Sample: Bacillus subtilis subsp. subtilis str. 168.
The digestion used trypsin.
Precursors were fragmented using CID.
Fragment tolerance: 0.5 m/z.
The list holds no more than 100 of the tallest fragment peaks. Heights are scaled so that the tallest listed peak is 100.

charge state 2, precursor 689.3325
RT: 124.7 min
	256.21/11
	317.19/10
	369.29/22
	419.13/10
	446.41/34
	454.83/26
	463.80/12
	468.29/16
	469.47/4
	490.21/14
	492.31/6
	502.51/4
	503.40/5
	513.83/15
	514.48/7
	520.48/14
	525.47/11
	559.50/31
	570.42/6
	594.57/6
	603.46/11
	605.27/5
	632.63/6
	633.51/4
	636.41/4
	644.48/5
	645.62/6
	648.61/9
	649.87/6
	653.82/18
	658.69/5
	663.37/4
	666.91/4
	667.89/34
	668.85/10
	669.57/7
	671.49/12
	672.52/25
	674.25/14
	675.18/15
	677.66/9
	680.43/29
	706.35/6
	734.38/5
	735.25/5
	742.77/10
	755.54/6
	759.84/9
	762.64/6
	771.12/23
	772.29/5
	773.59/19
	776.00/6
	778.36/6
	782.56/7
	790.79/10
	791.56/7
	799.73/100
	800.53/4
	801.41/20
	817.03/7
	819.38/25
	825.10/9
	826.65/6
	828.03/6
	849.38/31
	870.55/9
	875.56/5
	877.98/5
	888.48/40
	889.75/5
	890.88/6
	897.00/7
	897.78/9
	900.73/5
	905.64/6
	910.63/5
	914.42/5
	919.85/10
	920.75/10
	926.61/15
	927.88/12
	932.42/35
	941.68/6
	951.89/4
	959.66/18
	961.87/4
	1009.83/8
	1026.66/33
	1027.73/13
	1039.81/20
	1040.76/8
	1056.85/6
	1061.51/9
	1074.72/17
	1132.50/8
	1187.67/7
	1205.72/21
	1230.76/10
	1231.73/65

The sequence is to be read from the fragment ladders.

The neutral mass of the precursor (m/z 689.3325, 2+) is 1376.650 Da.

y series, C-terminal end first, starting from the mass of water plus a proton (19.018):
y 317.19: +298.17 = a gap (residues unknown)
y 446.41: +129.22 = E
y 559.50: +113.09 = L/I
y 672.52: +113.02 = L/I
y 773.59: +101.07 = T
y 888.48: +114.89 = D
y 959.66: +71.18 = A
y 1074.72: +115.06 = D
y 1205.72: +131.00 = M
Whole peptide (MH+) minus the last y ion: 171.94 = a mass that would fit A + T, or D + G

b series, N-terminal end first, starting from the mass of a proton (1.007):
b 419.13: +418.12 = a gap (residues unknown)
b 490.21: +71.08 = A
b 605.27: +115.06 = D
b 706.35: +101.08 = T
b 819.38: +113.03 = L/I
b 932.42: +113.04 = L/I
b 1061.51: +129.09 = E
b 1132.50: +70.99 = A
b 1231.73: +99.23 = V
Last b -> MH+ - H2O (whole peptide): 127.92 = K/Q

Sequence with mass gaps: {171.94}MDADTLLEAV(K/Q). Any L could be I.

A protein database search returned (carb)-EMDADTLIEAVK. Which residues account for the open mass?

(carb)-E weighs 172.048, for the gap of 171.94.
Peptide mass: 1376.649 Da (calculated).

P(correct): 90%
Annotated peaks: 317.19 = y3; 419.13 = b3; 446.41 = y4; 490.21 = b4; 559.50 = y5; 603.46 = y11²⁺; 605.27 = b5; 672.52 = y6; 680.43 = p-H2O²⁺; 706.35 = b6; 755.54 = y7-H2O; 773.59 = y7; 801.41 = b7-H2O; 819.38 = b7; 870.55 = y8-H2O; 888.48 = y8; 914.42 = b8-H2O; 932.42 = b8; 941.68 = y9-H2O; 959.66 = y9; 1061.51 = b9; 1074.72 = y10; 1132.50 = b10; 1187.67 = y11-H2O; 1205.72 = y11; 1231.73 = b11